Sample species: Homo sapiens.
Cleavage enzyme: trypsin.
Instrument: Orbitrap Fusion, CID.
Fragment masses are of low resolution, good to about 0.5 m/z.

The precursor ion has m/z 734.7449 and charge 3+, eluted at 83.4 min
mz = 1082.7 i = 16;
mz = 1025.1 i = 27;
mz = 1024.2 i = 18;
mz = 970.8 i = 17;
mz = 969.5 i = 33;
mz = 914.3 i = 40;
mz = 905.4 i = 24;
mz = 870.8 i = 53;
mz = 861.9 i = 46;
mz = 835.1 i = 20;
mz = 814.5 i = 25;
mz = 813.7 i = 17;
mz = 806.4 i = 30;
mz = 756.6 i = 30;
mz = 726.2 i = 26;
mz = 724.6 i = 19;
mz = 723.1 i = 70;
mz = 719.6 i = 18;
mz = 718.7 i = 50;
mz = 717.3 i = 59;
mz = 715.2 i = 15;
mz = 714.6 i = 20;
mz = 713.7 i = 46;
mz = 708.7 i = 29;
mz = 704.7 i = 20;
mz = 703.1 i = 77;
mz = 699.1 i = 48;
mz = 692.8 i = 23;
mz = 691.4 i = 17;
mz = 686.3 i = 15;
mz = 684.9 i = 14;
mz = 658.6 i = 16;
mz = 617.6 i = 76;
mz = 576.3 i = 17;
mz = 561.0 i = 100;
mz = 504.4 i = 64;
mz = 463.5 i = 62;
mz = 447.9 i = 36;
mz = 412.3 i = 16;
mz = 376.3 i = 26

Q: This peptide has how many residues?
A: Length: 15 residues.

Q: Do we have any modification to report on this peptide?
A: Yep: a TMT 6/10/11-plex tag on the N-terminus, acetylation on K4 and a TMT 6/10/11-plex tag on K15.

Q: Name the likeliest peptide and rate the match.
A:
  [TMT6plex]-DNGK[Acetyl]HALIIYDDLSK[TMT6plex] (prob. 0.99)

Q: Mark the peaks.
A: [(561.0, "b8^2"), (617.6, "b9^2"), (504.4, "b7^2"), (463.5, "y2"), (870.8, "b13^2"), (699.1, "b10^2"), (914.3, "b14^2"), (447.9, "b6^2"), (969.5, "y6"), (756.6, "b11^2"), (806.4, "y5"), (376.3, "y1"), (835.1, "y12-H2O^2"), (691.4, "y4"), (576.3, "y3"), (1082.7, "y7"), (412.3, "b5^2 or b9^3"), (686.3, "b4")]

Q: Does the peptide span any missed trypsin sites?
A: It has none.

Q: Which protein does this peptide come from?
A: ATP synthase F(1) complex subunit alpha, mitochondrial (ATP5F1A, P25705), residues 302 to 316.

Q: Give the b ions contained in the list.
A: b4, b6, b7, b8, b9, b10, b11, b13 and b14.

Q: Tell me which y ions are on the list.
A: y1, y2, y3, y4, y5, y6 and y7.